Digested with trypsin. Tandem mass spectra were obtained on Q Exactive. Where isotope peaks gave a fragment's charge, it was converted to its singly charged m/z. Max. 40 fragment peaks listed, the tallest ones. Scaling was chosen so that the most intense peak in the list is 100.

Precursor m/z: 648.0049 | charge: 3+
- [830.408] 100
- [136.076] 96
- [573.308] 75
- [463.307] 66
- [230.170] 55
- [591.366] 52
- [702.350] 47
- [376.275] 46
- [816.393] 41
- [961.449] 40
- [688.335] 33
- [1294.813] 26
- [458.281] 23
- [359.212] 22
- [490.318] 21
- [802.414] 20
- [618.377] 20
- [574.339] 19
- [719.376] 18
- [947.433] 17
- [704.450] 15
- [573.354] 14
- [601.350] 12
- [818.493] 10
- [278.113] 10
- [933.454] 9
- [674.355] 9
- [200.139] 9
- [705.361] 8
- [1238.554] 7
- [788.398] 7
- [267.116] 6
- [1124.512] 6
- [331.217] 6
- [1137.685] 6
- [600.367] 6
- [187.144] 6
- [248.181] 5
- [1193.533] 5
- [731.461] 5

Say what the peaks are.
376.28 y1, 463.31 y2, 591.37 y3, 704.45 y4, 818.49 y5, 359.21 b1, 458.28 b2, 573.31 b3, 702.35 b4, 830.41 b5, 961.45 b6, 1124.51 b7, 1238.55 b8, 573.35 y3-H2O, 574.34 y3-NH3, 331.22 a1, 674.36 a4, 802.41 a5, 933.45 a6, 278.11 internal-YN, 136.08 immonium Y, 230.17 whole tag

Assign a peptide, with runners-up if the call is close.
(+229.16)-EVDEQMYNIQSK(+229.16) (almost certain)

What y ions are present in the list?
y1, y2, y3, y4 and y5.

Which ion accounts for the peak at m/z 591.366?
You are looking at y3 at m/z 591.366, which corresponds to the last 3 residues (QSK), charge 1+.

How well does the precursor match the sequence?
The theoretical m/z is 648.0046, which gives an error of +0.5 ppm.

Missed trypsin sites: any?
No missed cleavages.